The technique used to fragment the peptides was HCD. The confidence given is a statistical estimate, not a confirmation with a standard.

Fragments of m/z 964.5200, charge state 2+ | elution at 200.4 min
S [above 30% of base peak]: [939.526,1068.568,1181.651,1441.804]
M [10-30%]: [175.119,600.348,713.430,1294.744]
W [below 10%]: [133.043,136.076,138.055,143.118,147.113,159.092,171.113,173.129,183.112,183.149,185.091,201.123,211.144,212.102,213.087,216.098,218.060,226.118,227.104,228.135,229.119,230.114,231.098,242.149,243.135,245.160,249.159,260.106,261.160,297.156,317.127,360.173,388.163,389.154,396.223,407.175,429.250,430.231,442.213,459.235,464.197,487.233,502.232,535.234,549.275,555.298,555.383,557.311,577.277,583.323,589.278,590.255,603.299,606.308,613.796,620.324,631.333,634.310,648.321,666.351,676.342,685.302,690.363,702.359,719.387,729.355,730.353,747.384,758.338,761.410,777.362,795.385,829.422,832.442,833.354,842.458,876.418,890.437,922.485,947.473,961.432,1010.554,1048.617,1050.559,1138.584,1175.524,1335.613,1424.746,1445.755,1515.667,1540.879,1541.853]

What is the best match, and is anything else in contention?
* AVGC[+57.0215]VFLLEPELPGSALR | 99%

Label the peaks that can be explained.
175.119 [y1], 600.348 [y6], 713.430 [y7], 939.526 [y9], 1068.568 [y10], 1181.651 [y11], 1294.744 [y12], 1441.804 [y13], 1540.879 [y14], 171.113 [b2], 228.135 [b3], 388.163 [b4], 487.233 [b5], 747.384 [b7], 429.250 [y4-17], 583.323 [y6-17], 1050.559 [y10-18], 143.118 [a2], 360.173 [a4], 459.235 [a5], 719.387 [a7], 183.149 [LP-28 internal], 211.144 [LP internal], 216.098 [GSA internal], 218.060 [GC[+57.0215] internal], 227.104 [EP internal], 243.135 [LE internal], 260.106 [C[+57.0215]V internal], 261.160 [FL internal], 317.127 [VGC[+57.0215] internal], 407.175 [C[+57.0215]VF internal], 464.197 [GC[+57.0215]VF internal], 133.043 [C(cam) immonium]

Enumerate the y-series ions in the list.
y1, y6, y7, y9, y10, y11, y12, y13 and y14.

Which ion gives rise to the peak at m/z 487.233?
The ion observed at m/z 487.233 is b5. It represents the first 5 residues (AVGCV), charge 1+.

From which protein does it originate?
ADP-dependent glucokinase (ADPGK, Q9BRR6), residues 16 to 33.